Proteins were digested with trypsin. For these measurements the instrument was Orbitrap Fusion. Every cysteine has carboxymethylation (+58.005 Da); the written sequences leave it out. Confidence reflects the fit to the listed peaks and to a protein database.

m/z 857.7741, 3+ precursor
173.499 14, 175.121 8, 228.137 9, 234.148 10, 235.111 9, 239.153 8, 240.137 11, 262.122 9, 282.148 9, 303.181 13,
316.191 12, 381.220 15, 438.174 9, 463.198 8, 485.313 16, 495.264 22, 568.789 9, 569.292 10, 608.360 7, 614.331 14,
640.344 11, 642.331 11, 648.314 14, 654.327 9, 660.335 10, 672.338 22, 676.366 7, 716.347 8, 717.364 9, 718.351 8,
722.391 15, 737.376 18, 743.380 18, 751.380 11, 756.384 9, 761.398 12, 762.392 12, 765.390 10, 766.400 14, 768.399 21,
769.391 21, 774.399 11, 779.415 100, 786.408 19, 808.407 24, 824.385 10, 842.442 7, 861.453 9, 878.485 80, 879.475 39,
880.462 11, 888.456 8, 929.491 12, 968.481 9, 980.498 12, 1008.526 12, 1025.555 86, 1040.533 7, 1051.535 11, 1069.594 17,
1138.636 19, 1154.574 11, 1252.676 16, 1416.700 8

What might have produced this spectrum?
QKVEATEPTTSFNLFVGNLNFSK (99%)

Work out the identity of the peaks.
779.42: y7
1025.56: y9
878.49: y8
495.26: y4
768.40: b7-H2O
786.41: b7
1138.64: y10
1252.68: y11
381.22: y3
722.39: y6
761.40: y7-H2O
762.39: y7-NH3
1008.53: y18^2
1154.57: b11-H2O
240.14: b2-NH3
640.34: b6-NH3
234.15: y2
660.34: b12^2
765.39: b14-NH3^2
262.12: internal FN
861.45: y8-NH3
228.14: internal NL
235.11: internal SF
717.36: b13^2
239.15: b2-H2O
888.46: b16-NH3^2

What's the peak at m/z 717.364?
Assignment for m/z 717.364: b13^2, i.e. the first 13 residues (QKVEATEPTTSFN), charge 2+.